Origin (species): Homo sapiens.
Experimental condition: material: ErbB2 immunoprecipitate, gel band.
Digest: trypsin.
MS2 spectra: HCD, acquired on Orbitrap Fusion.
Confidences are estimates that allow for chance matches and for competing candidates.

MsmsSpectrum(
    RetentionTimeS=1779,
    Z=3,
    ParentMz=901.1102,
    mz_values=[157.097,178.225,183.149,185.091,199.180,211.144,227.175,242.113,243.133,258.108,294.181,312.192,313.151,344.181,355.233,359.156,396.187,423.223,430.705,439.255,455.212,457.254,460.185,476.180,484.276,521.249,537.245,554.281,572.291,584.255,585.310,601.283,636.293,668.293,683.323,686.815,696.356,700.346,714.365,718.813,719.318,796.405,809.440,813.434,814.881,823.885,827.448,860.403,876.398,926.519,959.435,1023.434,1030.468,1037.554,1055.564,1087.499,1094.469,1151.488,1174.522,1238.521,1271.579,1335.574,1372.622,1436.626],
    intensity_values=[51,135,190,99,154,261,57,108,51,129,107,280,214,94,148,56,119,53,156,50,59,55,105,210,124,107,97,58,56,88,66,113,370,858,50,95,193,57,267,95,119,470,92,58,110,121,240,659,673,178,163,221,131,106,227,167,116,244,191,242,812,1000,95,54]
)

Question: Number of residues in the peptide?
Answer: 24 residues in total.

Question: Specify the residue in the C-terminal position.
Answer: R = arginine.

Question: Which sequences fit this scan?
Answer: LLQETELVEPLTPSGAM(+31.99)PNQAQM(+15.99)R, highly likely

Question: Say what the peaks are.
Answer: 157.097 internal PS-CO; 183.149 internal PL-CO; 185.091 internal PS; 199.180 a2; 211.144 internal PL; 227.175 b2; 242.113 internal PSG; 243.133 internal EL; 258.108 internal QE; 294.181 internal PLT-H2O; 312.192 internal PLT; 313.151 internal PSGA; 344.181 internal TEL; 355.233 b3; 359.156 internal QET; 430.705 y7^2; 439.255 internal LVEP; 457.254 y4-CH4SO; 476.180 internal PSGAM(+31.99); 484.276 b4; 521.249 y4; 585.310 y5-CH4SO; 636.293 y12-CH4SO^2; 668.293 y12^2; 686.815 y13-CH4SO^2; 696.356 b6-H2O; 714.365 b6; 718.813 y13^2; 719.318 y13^2 M+1; 796.405 y7-CH4SO; 809.440 b7-H2O; 814.881 y15-H2O^2; 823.885 y15^2; 827.448 b7; 860.403 y7; 926.519 b8; 959.435 y8-CH4SO; 1023.434 y8; 1030.468 y9-CH4SO; 1037.554 b9-H2O; 1055.564 b9; 1087.499 y10-CH4SO; 1094.469 y9; 1151.488 y10; 1174.522 y11-CH4SO; 1238.521 y11; 1271.579 y12-CH4SO; 1335.574 y12; 1372.622 y13-CH4SO; 1436.626 y13

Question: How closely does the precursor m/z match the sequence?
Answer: The theoretical value, m/z 901.1106, yields a relative error of -0.4 ppm.

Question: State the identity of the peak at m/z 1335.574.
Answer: m/z 1335.574 corresponds to y12, i.e. the last 12 residues (PSGAMPNQAQMR), charge 1+.

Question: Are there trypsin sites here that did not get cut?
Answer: No, none.